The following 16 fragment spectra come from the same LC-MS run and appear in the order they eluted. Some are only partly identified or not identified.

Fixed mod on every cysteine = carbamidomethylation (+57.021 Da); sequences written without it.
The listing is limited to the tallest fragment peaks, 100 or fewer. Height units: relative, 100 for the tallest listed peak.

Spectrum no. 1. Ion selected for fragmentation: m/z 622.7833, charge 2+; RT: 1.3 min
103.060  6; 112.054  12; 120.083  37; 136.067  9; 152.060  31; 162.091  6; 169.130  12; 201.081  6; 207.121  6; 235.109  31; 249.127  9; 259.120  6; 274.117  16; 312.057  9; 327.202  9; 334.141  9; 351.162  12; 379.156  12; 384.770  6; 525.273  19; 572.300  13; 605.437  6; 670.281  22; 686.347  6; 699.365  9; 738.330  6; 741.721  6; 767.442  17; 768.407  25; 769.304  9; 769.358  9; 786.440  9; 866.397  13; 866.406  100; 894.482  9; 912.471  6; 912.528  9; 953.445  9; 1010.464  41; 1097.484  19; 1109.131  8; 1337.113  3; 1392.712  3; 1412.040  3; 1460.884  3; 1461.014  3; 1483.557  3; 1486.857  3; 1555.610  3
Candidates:
  FSGSPVSTGT(ph)PK, probability 0.90
  FSGSPVS(ph)TGTPK, probability 0.05
Localization is not certain.
Ions assigned, taking the likeliest candidate:
ion	m/z
y6	670.281
y7	769.358
y8	866.406
y9	953.445
y10	1010.464
y11	1097.484
b2	235.109
b4	379.156
y3-H3PO4	327.202
y6-H3PO4	572.300
y10-H3PO4	912.471
b3-H2O	274.117
imm F	120.083

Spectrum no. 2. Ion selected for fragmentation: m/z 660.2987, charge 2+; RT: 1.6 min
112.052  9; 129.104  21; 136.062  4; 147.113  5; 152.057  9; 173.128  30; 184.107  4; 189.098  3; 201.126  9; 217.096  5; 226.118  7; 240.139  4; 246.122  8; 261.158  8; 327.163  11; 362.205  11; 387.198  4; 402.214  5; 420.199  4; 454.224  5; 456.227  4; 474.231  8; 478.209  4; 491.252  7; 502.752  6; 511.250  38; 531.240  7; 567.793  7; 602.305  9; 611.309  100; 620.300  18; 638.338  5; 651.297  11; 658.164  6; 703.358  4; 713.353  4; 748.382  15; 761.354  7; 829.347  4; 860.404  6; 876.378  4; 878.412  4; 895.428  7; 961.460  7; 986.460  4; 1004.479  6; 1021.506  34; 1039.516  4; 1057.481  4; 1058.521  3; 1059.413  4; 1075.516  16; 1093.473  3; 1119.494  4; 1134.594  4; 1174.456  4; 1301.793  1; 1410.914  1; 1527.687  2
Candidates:
  SLGS(ph)FKEETNK, probability 0.99
Ions assigned:
ion	m/z
y1	147.113
y2	261.158
y3	362.205
y4	491.252
y5	620.300
y6	748.382
y9	1119.494
b2	201.126
b7	829.347
y1-H2O	129.104
y7-NH3	878.412
y9-H3PO4	1021.506
y9-H3PO4 2+	511.250
y10-H3PO4	1134.594
y10-H3PO4 2+	567.793
b3-H2O	240.139
b4-H3PO4	327.163
b5-H3PO4	474.231
b8-H3PO4	860.404
b9-H3PO4	961.460
b10-H3PO4	1075.516
a2	173.128
p-H3PO4 2+	611.309
p-H2O 2+	651.297

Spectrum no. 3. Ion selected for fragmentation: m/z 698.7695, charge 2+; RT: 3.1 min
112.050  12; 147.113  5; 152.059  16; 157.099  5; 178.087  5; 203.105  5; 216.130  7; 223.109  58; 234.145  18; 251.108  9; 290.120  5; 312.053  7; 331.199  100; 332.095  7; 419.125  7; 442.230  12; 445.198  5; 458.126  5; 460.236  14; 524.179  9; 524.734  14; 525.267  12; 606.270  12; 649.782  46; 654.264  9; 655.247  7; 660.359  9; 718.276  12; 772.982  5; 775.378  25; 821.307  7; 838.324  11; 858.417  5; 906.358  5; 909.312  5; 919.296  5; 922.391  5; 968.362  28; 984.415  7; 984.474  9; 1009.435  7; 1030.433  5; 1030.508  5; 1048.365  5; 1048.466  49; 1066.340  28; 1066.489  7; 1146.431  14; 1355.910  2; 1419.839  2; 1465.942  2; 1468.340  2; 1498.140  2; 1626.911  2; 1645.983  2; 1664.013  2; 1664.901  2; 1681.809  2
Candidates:
  SYGS(ph)M(ox)DSLEPSK, probability 0.99
Ions assigned:
ion	m/z
y1	147.113
y2	234.145
y3	331.199
y4	460.236
y6	660.359
y7	775.378
y10	1146.431
y11 2+	655.247
b2	251.108
b9	1066.340
y4-H2O	442.230
y8-CH4SO	858.417
y10-H3PO4	1048.466
y10-H3PO4 2+	524.734
y11-H3PO4 2+	606.270
b5-H3PO4	524.179
b8-H2O	919.296
b9-H3PO4	968.362
a2	223.109
p-H3PO4 2+	649.782

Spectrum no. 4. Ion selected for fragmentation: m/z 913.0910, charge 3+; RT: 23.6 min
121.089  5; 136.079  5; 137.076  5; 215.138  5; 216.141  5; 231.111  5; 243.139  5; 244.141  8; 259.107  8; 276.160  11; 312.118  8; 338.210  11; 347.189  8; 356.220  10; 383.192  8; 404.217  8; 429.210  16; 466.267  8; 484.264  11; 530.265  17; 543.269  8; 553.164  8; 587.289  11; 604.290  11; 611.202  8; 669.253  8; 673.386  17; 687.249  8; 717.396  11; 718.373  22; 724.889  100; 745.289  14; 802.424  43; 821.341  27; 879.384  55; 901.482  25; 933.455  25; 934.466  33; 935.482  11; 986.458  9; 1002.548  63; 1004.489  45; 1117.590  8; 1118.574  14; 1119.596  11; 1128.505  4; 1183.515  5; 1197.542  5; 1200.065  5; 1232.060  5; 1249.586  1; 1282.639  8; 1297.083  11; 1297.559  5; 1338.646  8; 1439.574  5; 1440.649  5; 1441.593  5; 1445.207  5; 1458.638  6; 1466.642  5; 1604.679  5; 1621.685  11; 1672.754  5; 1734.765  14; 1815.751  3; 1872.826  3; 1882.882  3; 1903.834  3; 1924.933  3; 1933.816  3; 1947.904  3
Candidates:
  EILQS(ph)ESFKEEGYLASELQEAEK, probability 0.35
  EILQSES(ph)FKEEGYLASELQEAEK, probability 0.30
  EILQSESFKEEGY(ph)LASELQEAEK, probability 0.25
Localization is not certain.
Ions assigned, taking the likeliest candidate:
ion	m/z
y2	276.160
y3	347.189
y5	604.290
y8	933.455
y9	1004.489
y10	1117.590
b3	356.220
b3-H2O	338.210
b4-H2O	466.267
b10-H3PO4 2+	587.289
a2	215.138

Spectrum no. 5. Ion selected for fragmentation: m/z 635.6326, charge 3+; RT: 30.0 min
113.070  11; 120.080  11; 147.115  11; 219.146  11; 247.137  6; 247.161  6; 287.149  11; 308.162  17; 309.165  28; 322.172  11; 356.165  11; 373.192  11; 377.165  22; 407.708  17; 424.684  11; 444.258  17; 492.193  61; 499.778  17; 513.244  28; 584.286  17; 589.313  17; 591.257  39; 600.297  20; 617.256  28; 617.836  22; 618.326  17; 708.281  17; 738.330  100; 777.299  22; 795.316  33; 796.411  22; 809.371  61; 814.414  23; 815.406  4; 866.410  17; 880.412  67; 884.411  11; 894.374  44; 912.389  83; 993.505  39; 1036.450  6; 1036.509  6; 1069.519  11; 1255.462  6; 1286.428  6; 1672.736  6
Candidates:
  FRS(ph)APSSVLAAFVDDDK, probability 0.80
  FRSAPS(ph)SVLAAFVDDDK, probability 0.15
Localization is not certain.
Ions assigned, taking the likeliest candidate:
ion	m/z
y1	147.115
y3	377.165
y4	492.193
y5	591.257
y6	738.330
y7	809.371
y8	880.412
y9	993.505
b8	912.389
b9 2+	513.244
b11 2+	584.286
b2-NH3	287.149
b3-H3PO4	373.192
b6-H2O	708.281
b7-H2O	795.316
b8-H3PO4	814.414
b8-H2O	894.374
b8-H3PO4 2+	407.708
b10-H3PO4 2+	499.778
imm F	120.080

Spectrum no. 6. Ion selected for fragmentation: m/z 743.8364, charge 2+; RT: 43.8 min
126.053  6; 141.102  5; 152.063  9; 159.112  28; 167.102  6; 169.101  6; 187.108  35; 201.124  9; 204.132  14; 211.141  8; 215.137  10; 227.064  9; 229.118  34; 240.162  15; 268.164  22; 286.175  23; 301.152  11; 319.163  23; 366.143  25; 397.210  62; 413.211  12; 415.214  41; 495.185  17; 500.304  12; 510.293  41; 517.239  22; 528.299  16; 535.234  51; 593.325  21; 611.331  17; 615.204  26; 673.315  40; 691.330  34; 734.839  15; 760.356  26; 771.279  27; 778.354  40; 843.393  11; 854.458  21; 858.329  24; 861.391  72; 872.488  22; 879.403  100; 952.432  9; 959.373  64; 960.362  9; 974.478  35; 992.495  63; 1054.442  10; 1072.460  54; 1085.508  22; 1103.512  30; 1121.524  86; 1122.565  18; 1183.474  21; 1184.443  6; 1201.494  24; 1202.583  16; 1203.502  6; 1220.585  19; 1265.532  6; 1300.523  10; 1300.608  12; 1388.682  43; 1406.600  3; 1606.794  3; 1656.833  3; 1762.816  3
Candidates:
  SVVELTS(ph)GVSEDGK, probability 0.55
  SVVELTSGVS(ph)EDGK, probability 0.30
  SVVELT(ph)SGVSEDGK, probability 0.15
Localization is not certain.
Ions assigned, taking the likeliest candidate:
ion	m/z
y2	204.132
y3	319.163
y5	535.234
y7	691.330
y8	858.329
y9	959.373
y10	1072.460
y11	1201.494
b2	187.108
b3	286.175
b4	415.214
b5	528.299
b9	952.432
y3-H2O	301.152
y7-H2O	673.315
y8-H3PO4	760.356
y9-H3PO4	861.391
y10-H3PO4	974.478
y10-H2O	1054.442
y11-H3PO4	1103.512
y11-H2O	1183.474
y12-H3PO4	1202.583
b3-H2O	268.164
b4-H2O	397.210
b5-H2O	510.293
b6-H2O	611.331
b9-H3PO4	854.458
b12-H2O	1265.532
a2	159.112
a5	500.304
p-H2O 2+	734.839
internal VE-CO	201.124
internal LT	215.137
internal VE	229.118

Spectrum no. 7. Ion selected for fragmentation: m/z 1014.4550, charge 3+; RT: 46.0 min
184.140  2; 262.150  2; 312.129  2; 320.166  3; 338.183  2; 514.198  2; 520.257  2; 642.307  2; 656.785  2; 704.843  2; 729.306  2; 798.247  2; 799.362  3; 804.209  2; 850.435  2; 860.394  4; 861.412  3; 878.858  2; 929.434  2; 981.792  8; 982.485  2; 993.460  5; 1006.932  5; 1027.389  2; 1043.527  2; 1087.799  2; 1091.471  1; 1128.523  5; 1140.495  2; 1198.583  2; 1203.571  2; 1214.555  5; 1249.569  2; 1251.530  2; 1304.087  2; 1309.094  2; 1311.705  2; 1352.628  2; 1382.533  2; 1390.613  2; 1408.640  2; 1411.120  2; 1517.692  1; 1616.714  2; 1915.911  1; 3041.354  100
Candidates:
  ISHSTGSETLDQNM(ox)VLGEVS(ph)PKDEESR, probability 0.90
Ions assigned:
ion	m/z
y2	262.150
y7	860.394
y8	1027.389
y11 2+	656.785
y23 2+	1309.094
b3	338.183
b8	799.362
b11	1128.523
b15	1616.714
b20 2+	1091.471
b25 2+	1390.613
y8-H3PO4	929.434
y11-H3PO4	1214.555
b3-H2O	320.166
b13-H2O	1352.628
p-H3PO4 3+	981.792
p	3041.354
internal SHS	312.129

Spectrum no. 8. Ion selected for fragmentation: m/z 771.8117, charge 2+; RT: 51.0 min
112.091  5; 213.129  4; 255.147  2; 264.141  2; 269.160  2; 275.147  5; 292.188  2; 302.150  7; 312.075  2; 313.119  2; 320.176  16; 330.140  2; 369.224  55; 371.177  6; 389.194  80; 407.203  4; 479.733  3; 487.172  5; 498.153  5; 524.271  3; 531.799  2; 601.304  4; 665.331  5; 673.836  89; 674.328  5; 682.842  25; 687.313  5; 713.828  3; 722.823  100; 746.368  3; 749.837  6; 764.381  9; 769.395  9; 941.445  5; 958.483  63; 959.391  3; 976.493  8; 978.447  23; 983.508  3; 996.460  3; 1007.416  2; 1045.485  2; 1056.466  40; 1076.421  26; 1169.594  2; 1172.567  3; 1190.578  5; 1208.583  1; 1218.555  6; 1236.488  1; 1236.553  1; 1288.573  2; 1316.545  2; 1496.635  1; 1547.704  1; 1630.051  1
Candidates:
  RYS(ph)PPYYS(ph)PPR, probability 0.99
Ions assigned:
ion	m/z
y3	369.224
y7	959.391
y8	1056.466
b2	320.176
b3	487.172
b7	1007.416
y2-NH3	255.147
y5-H3PO4	601.304
y6-H3PO4	764.381
y8-H3PO4	958.483
y10-H3PO4	1288.573
b3-H3PO4	389.194
b6-H3PO4	746.368
b8-H3PO4	1076.421
p-H3PO4 2+	722.823

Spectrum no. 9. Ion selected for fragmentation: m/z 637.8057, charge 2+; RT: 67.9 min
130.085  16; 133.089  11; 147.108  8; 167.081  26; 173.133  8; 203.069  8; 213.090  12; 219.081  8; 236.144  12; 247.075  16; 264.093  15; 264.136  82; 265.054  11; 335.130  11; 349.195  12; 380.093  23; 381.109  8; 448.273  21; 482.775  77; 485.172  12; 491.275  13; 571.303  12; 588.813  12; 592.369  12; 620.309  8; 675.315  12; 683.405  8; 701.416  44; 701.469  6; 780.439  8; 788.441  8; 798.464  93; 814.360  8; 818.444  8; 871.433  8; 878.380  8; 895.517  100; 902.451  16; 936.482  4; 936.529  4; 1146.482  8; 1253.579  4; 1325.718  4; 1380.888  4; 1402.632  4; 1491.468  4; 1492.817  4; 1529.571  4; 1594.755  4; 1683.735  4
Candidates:
  DPS(ph)PPPLSSLGK, probability 0.90
Ions assigned:
ion	m/z
y5	491.275
y7	701.416
y8	798.464
y9	895.517
y9 2+	448.273
b2	213.090
b3	380.093
y1-NH3	130.085
y7-H2O	683.405
y10-H3PO4 2+	482.775
p-H3PO4 2+	588.813

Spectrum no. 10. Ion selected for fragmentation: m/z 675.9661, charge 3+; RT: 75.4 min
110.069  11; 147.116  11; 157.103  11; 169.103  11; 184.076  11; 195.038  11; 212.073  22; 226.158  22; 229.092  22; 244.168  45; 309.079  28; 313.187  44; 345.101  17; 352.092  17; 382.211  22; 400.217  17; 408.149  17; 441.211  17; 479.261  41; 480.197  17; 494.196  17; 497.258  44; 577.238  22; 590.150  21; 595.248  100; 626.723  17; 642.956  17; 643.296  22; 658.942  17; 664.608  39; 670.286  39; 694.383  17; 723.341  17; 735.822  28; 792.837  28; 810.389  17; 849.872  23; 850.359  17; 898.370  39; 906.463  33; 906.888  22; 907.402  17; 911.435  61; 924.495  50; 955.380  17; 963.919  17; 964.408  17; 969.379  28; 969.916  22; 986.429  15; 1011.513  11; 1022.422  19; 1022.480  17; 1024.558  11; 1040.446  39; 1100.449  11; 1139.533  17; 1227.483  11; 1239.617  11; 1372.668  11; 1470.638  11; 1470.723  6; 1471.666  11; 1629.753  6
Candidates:
  VNNNNDSEVETSKPSS(ph)PK, probability 0.98
Ions assigned:
ion	m/z
y2	244.168
y5	595.248
y6	723.341
y7	810.389
y8	911.435
y9	1040.446
y10	1139.533
y13	1470.638
y13 2+	735.822
y14 2+	792.837
y15 2+	849.872
y16 2+	906.888
y17 2+	963.919
b9	986.429
y3-H3PO4	313.187
y4-H3PO4	400.217
y5-H2O	577.238
y13-H3PO4	1372.668
y16-NH3 2+	898.370
y17-NH3 2+	955.380
b9-NH3	969.379
p-H3PO4 3+	643.296
p-NH3 3+	670.286
internal NN	229.092
internal PSS(ph)	352.092

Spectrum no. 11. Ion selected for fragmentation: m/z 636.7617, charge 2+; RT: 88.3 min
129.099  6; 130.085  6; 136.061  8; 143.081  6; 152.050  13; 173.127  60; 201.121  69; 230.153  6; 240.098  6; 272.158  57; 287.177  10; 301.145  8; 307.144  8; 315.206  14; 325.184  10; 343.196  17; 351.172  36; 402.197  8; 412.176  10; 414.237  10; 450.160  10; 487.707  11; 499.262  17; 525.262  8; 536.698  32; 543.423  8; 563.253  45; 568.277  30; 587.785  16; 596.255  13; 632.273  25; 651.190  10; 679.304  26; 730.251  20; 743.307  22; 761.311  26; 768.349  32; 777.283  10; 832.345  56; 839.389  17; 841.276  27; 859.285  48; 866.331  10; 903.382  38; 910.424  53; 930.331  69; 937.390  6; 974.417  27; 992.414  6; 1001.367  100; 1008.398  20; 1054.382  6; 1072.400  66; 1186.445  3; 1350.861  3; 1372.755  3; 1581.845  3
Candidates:
  ALSAAAHQS(ph)T(ph)R, probability 0.90
Ions assigned:
ion	m/z
y4	651.190
y6	859.285
y7	930.331
y8	1001.367
b3	272.158
b4	343.196
b5	414.237
y6-H3PO4	761.311
y6-H2O	841.276
y7-H3PO4	832.345
y8-H3PO4	903.382
b4-H2O	325.184
a4	315.206

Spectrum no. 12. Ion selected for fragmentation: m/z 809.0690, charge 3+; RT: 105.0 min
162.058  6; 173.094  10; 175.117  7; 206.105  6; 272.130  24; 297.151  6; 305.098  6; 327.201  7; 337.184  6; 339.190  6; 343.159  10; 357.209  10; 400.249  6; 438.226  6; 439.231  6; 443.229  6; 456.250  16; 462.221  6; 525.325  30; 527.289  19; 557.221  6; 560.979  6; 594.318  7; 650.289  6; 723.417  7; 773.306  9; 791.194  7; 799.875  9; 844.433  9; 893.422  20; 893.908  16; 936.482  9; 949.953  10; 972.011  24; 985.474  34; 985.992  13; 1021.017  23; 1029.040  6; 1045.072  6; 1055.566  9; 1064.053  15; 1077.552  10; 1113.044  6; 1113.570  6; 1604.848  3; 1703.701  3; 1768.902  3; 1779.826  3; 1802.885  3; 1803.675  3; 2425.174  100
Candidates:
  AEALAALTSAFNSSPSSKS(ph)PPRR, probability 0.45
  AEALAALTSAFNSS(ph)PSSKSPPRR, probability 0.15
  AEALAALTSAFNSSPSS(ph)KSPPRR, probability 0.10
  AEALAALTSAFNSSPS(ph)SKSPPRR, probability 0.05
Localization is not certain.
Ions assigned, taking the likeliest candidate:
ion	m/z
y1	175.117
y4	525.325
y16 2+	893.422
y17 2+	949.953
y18 2+	985.474
y19 2+	1021.017
y20 2+	1077.552
y21 2+	1113.044
b5	456.250
b6	527.289
y16-H3PO4 2+	844.433
y18-H3PO4 2+	936.482
y19-H3PO4 2+	972.011
y21-H3PO4 2+	1064.053
b8-H2O	723.417
b19-H3PO4	1802.885
a2	173.094
internal ALAA	327.201

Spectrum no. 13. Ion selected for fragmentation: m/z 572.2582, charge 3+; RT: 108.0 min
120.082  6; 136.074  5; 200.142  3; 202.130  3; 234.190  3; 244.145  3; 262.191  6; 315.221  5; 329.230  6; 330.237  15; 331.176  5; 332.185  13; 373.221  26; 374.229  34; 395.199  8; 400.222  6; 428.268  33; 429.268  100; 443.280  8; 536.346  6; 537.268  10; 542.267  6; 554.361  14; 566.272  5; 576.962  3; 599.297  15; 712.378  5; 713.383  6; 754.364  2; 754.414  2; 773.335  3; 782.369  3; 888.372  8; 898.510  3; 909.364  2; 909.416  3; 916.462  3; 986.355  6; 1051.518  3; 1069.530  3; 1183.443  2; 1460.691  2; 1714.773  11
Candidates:
  QGS(ph)VGHELDLGFGYR, probability 0.90
Ions assigned:
ion	m/z
y3	395.199
y4	542.267
y5	599.297
y6	712.378
y9	1069.530
b8	888.372
y9-H2O	1051.518
b9-NH3	986.355
imm F	120.082
imm Y	136.074

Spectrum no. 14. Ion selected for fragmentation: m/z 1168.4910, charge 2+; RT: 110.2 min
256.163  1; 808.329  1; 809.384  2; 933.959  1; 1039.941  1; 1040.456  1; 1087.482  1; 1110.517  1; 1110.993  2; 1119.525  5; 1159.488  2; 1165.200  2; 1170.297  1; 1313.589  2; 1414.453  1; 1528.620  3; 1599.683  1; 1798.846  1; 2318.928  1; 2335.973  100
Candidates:
  ASVNS(ph)PTASQM(ox)DELDDFSIGR, probability 0.75
  ASVNSPT(ph)ASQM(ox)DELDDFSIGR, probability 0.05
  AS(ph)VNSPTASQM(ox)DELDDFSIGR, probability 0.05
Localization is not certain.
Ions assigned, taking the likeliest candidate:
ion	m/z
y7	809.384
y11	1313.589
y14	1599.683
y18 2+	1039.941
b8	808.329
y19-H3PO4 2+	1040.456
p-H3PO4 2+	1119.525
p-H2O 2+	1159.488

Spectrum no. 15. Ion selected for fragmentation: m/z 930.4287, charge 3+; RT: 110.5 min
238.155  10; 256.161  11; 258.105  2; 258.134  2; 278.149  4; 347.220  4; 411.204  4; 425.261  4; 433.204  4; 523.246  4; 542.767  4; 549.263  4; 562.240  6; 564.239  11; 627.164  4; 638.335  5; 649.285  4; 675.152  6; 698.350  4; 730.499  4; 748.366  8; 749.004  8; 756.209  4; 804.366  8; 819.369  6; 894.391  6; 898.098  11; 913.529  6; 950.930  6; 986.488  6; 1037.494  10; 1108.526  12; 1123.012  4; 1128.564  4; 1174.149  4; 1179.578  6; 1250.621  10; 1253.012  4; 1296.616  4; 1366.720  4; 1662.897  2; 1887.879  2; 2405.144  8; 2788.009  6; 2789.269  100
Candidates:
  KRS(ph)APTT(ph)PINQNAAAAFAAVSEEER, probability 0.65
  KRS(ph)APT(ph)TPINQNAAAAFAAVSEEER, probability 0.15
  KRSAPT(ph)T(ph)PINQNAAAAFAAVSEEER, probability 0.05
Localization is not certain.
Ions assigned, taking the likeliest candidate:
ion	m/z
y3	433.204
y4	562.240
y5	649.285
y7	819.369
y9	1037.494
y10	1108.526
y11	1179.578
y12	1250.621
b4	523.246
b4-H3PO4	425.261
b7-H3PO4	804.366
b10-H3PO4	1128.564
p	2789.269

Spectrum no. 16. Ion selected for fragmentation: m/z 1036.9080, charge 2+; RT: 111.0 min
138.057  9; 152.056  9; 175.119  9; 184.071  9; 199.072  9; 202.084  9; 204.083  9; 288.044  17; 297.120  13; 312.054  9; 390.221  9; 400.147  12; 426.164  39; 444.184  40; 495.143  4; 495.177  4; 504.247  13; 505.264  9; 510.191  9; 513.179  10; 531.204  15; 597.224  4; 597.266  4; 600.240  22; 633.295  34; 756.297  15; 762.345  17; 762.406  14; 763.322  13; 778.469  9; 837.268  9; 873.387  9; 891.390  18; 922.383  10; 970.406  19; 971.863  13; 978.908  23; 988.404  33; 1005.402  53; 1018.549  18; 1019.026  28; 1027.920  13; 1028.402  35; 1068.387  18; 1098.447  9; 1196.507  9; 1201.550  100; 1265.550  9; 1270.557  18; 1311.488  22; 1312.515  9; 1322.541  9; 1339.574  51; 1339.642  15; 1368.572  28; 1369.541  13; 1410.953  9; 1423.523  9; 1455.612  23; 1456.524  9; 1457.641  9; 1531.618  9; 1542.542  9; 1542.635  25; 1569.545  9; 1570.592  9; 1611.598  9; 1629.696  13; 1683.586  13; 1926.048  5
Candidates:
  (ac)-ANSESSSS(ph)PVNEEENSQR, probability 0.90
Ions assigned:
ion	m/z
y1	175.119
y4	504.247
y5	633.295
y6	762.345
y7	891.390
y10	1201.550
y13	1542.635
b5	531.204
b10	1068.387
b12	1311.488
b14	1569.545
b15	1683.586
y8-NH3	988.404
y11-H3PO4	1270.557
y14-H2O	1611.598
y17-NH3 2+	971.863
b3-H2O	297.120
b4-H2O	426.164
b10-H3PO4	970.406
p-H2O 2+	1027.920
p-NH3 2+	1028.402
internal NS-H2O	184.071
internal NS	202.084

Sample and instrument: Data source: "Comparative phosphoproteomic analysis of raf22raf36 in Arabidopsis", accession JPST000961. Organism: Arabidopsis thaliana. Enzymatic digestion was performed using trypsin. MS instrument: TripleTOF 5600.